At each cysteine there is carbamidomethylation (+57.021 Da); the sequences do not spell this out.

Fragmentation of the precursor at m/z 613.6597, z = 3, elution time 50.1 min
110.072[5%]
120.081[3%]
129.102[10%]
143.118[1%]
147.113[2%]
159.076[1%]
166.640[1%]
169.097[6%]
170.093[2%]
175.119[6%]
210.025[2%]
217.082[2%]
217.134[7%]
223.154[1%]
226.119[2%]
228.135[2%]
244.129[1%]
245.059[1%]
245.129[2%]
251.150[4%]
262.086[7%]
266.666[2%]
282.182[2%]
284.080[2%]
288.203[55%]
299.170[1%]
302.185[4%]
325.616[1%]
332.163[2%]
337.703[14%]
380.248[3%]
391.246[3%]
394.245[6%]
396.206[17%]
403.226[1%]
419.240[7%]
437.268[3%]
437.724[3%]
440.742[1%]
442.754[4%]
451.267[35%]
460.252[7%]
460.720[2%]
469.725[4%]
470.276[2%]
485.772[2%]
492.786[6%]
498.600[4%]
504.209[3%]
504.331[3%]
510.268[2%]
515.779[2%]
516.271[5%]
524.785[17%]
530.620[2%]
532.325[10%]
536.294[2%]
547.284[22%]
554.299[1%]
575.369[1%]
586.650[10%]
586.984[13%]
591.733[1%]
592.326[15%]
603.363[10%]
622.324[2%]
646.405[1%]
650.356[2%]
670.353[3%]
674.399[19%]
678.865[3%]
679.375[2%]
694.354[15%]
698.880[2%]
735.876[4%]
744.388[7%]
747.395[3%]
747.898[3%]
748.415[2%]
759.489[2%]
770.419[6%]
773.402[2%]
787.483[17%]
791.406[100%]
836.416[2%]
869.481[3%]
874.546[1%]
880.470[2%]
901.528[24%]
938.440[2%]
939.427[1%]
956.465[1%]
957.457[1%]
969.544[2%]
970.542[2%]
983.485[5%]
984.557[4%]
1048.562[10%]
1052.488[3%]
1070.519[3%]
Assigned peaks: [(110.072, "H immonium"), (120.081, "F immonium"), (169.097, "b2"), (175.119, "y1"), (217.134, "internal-PF-CO"), (223.154, "internal-LH-CO"), (228.135, "internal-LN"), (245.129, "internal-PF"), (251.150, "internal-LH"), (262.086, "internal-NM[Oxidation]"), (266.666, "b5++"), (282.182, "b3"), (288.203, "y2"), (299.170, "internal-ALN"), (302.185, "b6++"), (332.163, "internal-PFS"), (337.703, "b7++"), (391.246, "a4"), (394.245, "b8++"), (396.206, "y7++"), (403.226, "y3"), (419.240, "b4"), (437.724, "y8-CH4SO++"), (442.754, "b9-NH3++"), (451.267, "b9++"), (460.252, "y4"), (460.720, "y8-H2O++"), (469.725, "y8++"), (504.209, "internal-PFSGD"), (504.331, "a5"), (515.779, "b10-H2O++"), (516.271, "b10-NH3++"), (524.785, "b10++"), (532.325, "b5"), (547.284, "y5"), (575.369, "a6"), (592.326, "precursor-CH4SO+++"), (603.363, "b6"), (646.405, "a7"), (674.399, "b7"), (694.354, "y6"), (759.489, "a8"), (773.402, "y7-H2O"), (787.483, "b8"), (791.406, "y7"), (901.528, "b9"), (938.440, "y8"), (984.557, "b10-CH4SO"), (1048.562, "b10"), (1052.488, "y9")]
Sequence: PALHLAALNM[Oxidation]PFSGDIR - 99%
Modified residues: oxidation on M10
Formula: C82H131N23O23S
Error: +3.5 ppm
Measured neutral mass: 1837.957 Da

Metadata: The sample originates from Homo sapiens. Sample details: clinical group: histologically normal; time: adult; material: heart; extract: SDS-PAGE gel protein fractionation; method: gel fractionation, LTQ Orbitrap Velos; fraction: 10. Protease: trypsin. How were the ions fragmented? By HCD.